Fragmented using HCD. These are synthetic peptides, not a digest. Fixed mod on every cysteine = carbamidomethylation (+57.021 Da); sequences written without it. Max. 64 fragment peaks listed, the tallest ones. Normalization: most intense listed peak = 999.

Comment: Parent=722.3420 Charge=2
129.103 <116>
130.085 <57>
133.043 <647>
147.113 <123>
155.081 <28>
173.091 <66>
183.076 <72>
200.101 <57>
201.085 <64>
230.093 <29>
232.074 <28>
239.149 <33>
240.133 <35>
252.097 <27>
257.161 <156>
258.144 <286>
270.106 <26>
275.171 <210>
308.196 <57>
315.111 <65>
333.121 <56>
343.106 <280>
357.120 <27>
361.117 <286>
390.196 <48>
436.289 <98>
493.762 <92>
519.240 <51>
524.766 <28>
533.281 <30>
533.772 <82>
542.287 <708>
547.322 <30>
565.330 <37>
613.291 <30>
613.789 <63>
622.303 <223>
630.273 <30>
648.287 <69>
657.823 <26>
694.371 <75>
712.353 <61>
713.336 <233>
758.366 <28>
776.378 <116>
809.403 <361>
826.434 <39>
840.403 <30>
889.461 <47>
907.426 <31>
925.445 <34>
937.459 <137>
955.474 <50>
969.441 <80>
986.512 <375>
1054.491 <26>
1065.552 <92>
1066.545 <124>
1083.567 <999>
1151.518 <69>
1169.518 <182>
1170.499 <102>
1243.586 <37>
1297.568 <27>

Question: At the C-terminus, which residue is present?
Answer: Residue: lysine (K).

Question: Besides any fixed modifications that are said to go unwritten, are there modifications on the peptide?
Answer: No, none to report.

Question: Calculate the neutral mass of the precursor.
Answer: Result 1442.669 Da; calc: (m/z − 1.00728) × 2.

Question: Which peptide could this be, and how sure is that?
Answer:
  EACPPLKEEDQK 0.99

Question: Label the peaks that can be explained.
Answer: y1-H2O (129.103), y1-NH3 (130.085), immonium C(cam) (133.043), y1 (147.113), a2 (173.091), b2-H2O (183.076), b2 (201.085), int. AC (232.074), y2-H2O (257.161), y2-NH3 (258.144), y2 (275.171), int. PPL (308.196), a3 (333.121), b3-H2O (343.106), b3 (361.117), y3 (390.196), int. PPLK (436.289), y8++ (493.762), y4 (519.240), y9-H2O++ (533.281), y9-NH3++ (533.772), y9++ (542.287), int. PPLKE (565.330), y10-H2O++ (613.291), y10-NH3++ (613.789), y10++ (622.303), y5-H2O (630.273), y5 (648.287), y11++ (657.823), int. PLKEED (712.353), precursor-H2O++ (713.336), y6-H2O (758.366), y6 (776.378), y7 (889.461), b8-H2O (907.426), b8 (925.445), y8 (986.512), b9 (1054.491), y9-H2O (1065.552), y9-NH3 (1066.545), y9 (1083.567), b10 (1169.518), y10 (1243.586), b11 (1297.568)

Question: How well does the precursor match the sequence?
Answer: Theoretical m/z 722.3428; mass error -1.2 ppm.

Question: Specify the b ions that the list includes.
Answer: b2, b3, b8, b9, b10 and b11.